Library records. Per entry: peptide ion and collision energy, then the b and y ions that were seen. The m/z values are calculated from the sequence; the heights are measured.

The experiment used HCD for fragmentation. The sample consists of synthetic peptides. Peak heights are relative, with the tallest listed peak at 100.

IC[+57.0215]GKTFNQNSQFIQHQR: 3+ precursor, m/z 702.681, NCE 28
175.1190	28	y(1)
220.6219	12	y(3) 2+
274.1220	48	b(2)
303.1775	32	y(2)
331.1435	8	b(3)
341.1932	12	y(5) 2+
414.7274	8	y(6) 2+
440.2365	48	y(3)
475.2317	8	b(8) 2+
522.2727	16	y(8) 2+
568.2950	68	y(4)
575.7691	12	b(10) 2+
579.2941	8	y(9) 2+
639.7984	8	b(11) 2+
681.3791	60	y(5)
700.3449	16	y(11) 2+
707.3545	8	b(6)
773.8791	12	y(12) 2+
824.4030	36	y(13) 2+
828.4475	68	y(6)
888.4504	16	y(14) 2+
916.9612	100	y(15) 2+
949.4560	8	b(8)
956.5061	32	y(7)
996.9765	64	y(16) 2+
1043.5381	28	y(8)
1157.5811	20	y(9)
1285.6396	8	y(10)

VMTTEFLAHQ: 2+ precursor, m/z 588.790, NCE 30
147.0764	16	y(1)
231.1162	65	b(2)
284.1353	60	y(2)
332.1638	14	b(3)
355.1725	37	y(3)
423.2112	3	y(7) 2+
433.2115	1	b(4)
468.2565	21	y(4)
473.7351	4	y(8) 2+
515.7549	1	b(9) 2+
539.2553	2	y(9) 2+
615.3250	38	y(5)
744.3675	31	y(6)
845.4152	40	y(7)
946.4629	100	y(8)
1077.5034	13	y(9)

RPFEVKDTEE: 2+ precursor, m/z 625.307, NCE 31
148.0604	12	y(1)
254.1611	13	b(2)
277.1030	17	y(2)
378.1507	20	y(3)
379.2214	3	b(6) 2+
401.2296	7	b(3)
436.7349	28	b(7) 2+
487.2587	45	b(8) 2+
493.1776	7	y(4)
530.2722	44	b(4)
551.7800	100	b(9) 2+
621.2726	17	y(5)
629.3406	88	b(5)
720.3410	11	y(6)
757.4355	64	b(6)
872.4625	65	b(7)
973.5101	17	b(8)
1093.5048	15	y(9)
1102.5527	5	b(9)

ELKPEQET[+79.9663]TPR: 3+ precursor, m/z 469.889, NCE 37
136.5895	4	y(2) 2+
175.1190	42	y(1)
272.1717	100	y(2)
373.2194	29	y(3)